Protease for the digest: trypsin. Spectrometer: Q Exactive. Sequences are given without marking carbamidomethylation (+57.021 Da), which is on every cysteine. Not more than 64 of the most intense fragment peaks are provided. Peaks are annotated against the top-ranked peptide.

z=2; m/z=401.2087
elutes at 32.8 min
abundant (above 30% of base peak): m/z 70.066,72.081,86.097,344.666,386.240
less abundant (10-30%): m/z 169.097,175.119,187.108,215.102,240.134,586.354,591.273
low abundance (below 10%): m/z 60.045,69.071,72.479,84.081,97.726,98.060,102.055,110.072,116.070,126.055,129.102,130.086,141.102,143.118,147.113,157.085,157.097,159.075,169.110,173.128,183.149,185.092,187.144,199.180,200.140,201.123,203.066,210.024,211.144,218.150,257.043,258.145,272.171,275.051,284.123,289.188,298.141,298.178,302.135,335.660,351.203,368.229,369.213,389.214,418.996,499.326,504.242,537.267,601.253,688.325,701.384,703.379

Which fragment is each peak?
175.119  y1 +R
389.214  y3 +VD
504.242  y4 +D
591.273  y5 +S
688.325  y6 +P
344.666  y6^2
211.144  b2 +LP
298.178  b3 +S
335.660  y6-18^2
183.149  a2
157.097  internal-PS-28
185.092  internal-PS
203.066  internal-SD
60.045  imm S
70.066  imm P
72.081  imm V
86.097  imm L/I

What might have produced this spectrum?
LPSDVDR
Match confidence: secure, 98%
Alternatives: none in contention
Likely co-fragmented peptide: VDSIPAAK, 2+, precursor 400.73. Ions: y1 147.113, b2 215.102, y2 218.150, y3 289.188, b3 302.135, y4 386.240, y5 499.326, y6 586.354, y7 701.384